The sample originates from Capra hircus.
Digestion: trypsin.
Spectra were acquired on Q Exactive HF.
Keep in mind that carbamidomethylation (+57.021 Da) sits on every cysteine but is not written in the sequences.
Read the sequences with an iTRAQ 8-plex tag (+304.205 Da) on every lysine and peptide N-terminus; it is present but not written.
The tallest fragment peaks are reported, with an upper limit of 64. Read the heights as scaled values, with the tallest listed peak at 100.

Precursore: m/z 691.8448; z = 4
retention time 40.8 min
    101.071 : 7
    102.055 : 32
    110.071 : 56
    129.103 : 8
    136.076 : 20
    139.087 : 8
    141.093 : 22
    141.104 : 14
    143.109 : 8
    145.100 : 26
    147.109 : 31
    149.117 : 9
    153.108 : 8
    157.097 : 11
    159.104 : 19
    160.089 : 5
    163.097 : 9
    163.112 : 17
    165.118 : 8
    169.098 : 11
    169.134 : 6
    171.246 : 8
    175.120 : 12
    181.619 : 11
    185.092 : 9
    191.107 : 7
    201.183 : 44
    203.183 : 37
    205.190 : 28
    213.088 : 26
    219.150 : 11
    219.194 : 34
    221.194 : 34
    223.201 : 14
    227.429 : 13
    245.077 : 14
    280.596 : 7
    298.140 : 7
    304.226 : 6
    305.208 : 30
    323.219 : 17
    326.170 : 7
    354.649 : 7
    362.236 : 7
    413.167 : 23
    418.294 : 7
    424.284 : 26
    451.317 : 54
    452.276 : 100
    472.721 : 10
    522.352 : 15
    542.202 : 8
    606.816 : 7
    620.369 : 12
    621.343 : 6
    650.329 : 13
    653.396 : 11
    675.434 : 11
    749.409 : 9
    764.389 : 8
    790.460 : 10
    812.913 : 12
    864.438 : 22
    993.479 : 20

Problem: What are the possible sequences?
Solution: {"FPAEDEFPDLSGHNNHMAK": 0.99}

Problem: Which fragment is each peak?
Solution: 451.317 -> y1, 522.352 -> y2, 653.396 -> y3, 790.460 -> y4, 606.816 -> y8(2+), 650.329 -> y9(2+), 764.389 -> y11(2+), 812.913 -> y12(2+), 452.276 -> b1, 620.369 -> b3, 749.409 -> b4, 864.438 -> b5, 993.479 -> b6, 424.284 -> a1, 298.140 -> int(PAE), 326.170 -> int(PDL), 413.167 -> int(PAED), 102.055 -> imm(E), 110.071 -> imm(H)